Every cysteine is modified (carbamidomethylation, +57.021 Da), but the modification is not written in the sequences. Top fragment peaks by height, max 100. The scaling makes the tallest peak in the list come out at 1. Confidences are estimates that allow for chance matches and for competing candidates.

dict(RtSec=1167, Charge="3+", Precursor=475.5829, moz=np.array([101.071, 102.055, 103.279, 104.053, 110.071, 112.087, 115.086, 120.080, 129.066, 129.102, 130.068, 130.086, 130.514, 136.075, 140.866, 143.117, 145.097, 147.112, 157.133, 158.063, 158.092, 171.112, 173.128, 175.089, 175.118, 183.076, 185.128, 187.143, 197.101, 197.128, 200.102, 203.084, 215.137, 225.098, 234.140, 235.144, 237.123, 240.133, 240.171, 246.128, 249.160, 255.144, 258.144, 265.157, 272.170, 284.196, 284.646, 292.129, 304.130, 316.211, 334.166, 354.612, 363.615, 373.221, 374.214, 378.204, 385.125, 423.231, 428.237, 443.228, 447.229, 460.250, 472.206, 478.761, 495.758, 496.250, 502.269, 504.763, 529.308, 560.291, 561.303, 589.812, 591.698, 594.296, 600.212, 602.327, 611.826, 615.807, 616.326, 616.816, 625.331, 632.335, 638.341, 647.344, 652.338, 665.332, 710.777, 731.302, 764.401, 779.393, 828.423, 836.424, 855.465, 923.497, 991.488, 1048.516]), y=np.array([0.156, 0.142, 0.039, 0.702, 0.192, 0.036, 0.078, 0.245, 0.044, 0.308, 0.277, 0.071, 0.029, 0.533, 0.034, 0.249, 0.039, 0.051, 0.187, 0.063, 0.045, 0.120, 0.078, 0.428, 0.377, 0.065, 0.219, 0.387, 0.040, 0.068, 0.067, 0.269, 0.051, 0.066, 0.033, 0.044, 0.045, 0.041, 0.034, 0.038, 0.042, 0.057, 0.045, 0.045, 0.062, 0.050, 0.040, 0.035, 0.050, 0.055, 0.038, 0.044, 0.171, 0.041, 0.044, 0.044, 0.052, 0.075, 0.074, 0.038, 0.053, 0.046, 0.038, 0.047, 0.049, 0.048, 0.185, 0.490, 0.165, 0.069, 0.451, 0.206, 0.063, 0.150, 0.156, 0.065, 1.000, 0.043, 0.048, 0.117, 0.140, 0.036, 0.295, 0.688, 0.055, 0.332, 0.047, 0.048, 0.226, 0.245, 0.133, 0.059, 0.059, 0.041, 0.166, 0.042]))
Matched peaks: y1 at 175.118 | y2 at 272.170 | y3 at 373.221 | y5 at 602.327 | y7(2+) at 423.231 | y8(2+) at 504.763 | y9(2+) at 561.303 | y10(2+) at 611.826 | y11(2+) at 647.344 | b2 at 203.084 | b3 at 304.130 | y1-NH3 at 158.092 | y2-NH3 at 255.144 | y7-NH3 at 828.423 | y8-NH3 at 991.488 | y8-H2O(2+) at 495.758 | y8-NH3(2+) at 496.250 | y11-H2O(2+) at 638.341 | a2 at 175.089 | TL-CO internal at 187.143 | TL-H2O internal at 197.128 | TL internal at 215.137 | immonium Q at 101.071 | immonium M at 104.053 | immonium R-NH3 at 112.087 | immonium Y at 136.075
Proposed sequence: MATLYSRTQTPR (confidence 99%)
Theoretical neutral mass: 1423.7242 Da
Backbone bonds with an ion: 9 of 11
From protein: Prostaglandin-H2 D-isomerase (PTGDS, P41222)
Protein's organism: Homo sapiens
Precursor neutral mass: 1423.727 Da

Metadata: Sample organism: Homo sapiens. Experimental condition: material: urine; method: MStern blot, Q Exactive, 75 min gradient, DDA. Protein digestion was performed with trypsin. Tandem mass spectra were obtained by HCD.